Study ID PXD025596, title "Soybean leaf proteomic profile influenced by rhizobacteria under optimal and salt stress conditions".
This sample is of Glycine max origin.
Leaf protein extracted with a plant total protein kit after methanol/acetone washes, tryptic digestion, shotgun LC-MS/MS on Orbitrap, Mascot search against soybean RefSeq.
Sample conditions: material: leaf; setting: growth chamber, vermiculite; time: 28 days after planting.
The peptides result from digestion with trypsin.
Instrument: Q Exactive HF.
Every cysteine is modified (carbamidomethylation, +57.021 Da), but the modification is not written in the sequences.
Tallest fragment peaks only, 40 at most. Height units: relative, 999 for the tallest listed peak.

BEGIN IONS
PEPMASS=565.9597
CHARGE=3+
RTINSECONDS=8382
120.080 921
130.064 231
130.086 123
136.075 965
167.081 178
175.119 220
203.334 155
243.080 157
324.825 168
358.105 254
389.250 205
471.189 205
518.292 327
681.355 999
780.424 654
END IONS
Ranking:
1. EMDLIQSVVYETLR | 0.90
Elemental formula: C74H122N18O25S | Precursor error: +1.4 ppm | Matched intensity: 69% | Backbone bonds with an ion: 5 of 13 | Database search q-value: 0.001 | Precursor neutral mass: 1694.857 Da | Residues whose order the peaks leave open: E1-V8, T12-L13
Peak labels: 136.08 immonium Y | 175.12 y(1) | 243.08 b(2)-H2O | 358.11 b(3)-H2O | 389.25 y(3) | 471.19 b(4)-H2O | 518.29 y(4) | 681.36 y(5) | 780.42 y(6)